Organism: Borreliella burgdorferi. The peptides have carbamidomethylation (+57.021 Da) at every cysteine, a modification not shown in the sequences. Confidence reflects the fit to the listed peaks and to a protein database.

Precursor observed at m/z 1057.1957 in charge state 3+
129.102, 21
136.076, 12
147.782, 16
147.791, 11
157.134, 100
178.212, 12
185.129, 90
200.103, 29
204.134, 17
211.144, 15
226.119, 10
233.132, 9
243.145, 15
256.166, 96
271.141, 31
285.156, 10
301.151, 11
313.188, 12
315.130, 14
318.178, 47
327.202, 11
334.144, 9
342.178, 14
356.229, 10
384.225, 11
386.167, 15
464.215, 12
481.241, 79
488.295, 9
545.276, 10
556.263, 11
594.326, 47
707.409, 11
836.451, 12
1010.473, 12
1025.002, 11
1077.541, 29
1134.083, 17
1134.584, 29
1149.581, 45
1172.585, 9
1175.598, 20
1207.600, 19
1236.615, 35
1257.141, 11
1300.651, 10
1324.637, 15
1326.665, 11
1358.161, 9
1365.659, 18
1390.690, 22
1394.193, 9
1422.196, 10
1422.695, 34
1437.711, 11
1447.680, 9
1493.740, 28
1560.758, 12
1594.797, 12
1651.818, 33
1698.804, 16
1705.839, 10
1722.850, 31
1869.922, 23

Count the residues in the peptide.
31 residues in total.

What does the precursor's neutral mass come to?
3168.565 Da [(m/z − 1.00728) × 3].

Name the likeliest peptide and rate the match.
  AIAAGADSVM[Oxidation]IGNLFAGTKESPSEEIIYNGK (99%)

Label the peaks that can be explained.
mz,ion
129.102,y1-H2O
136.076,imm(Y)
157.134,a2
185.129,b2
200.103,internal AAG
204.134,y2
256.166,b3
271.141,internal AAGA
285.156,internal IGN
301.151,y3-NH3
313.188,internal IAAG
315.130,internal AGAD
318.178,y3
327.202,b4
334.144,internal SVM[Oxidation]
356.229,a5
384.225,b5
464.215,y4-NH3
481.241,y4
556.263,internal PSEEI
594.326,y5
707.409,y6
836.451,y7
1077.541,y20++
1134.083,y21++
1134.584,y21++ M+1
1149.581,y10
1175.598,y22-CH4SO++
1207.600,y22++
1236.615,y11
1257.141,y23++
1300.651,b14
1358.161,y25++
1365.659,y12
1422.196,y27++
1422.695,y27++ M+1
1493.740,y13
1594.797,y14
1651.818,y15
1705.839,y16-NH3
1722.850,y16
1869.922,y17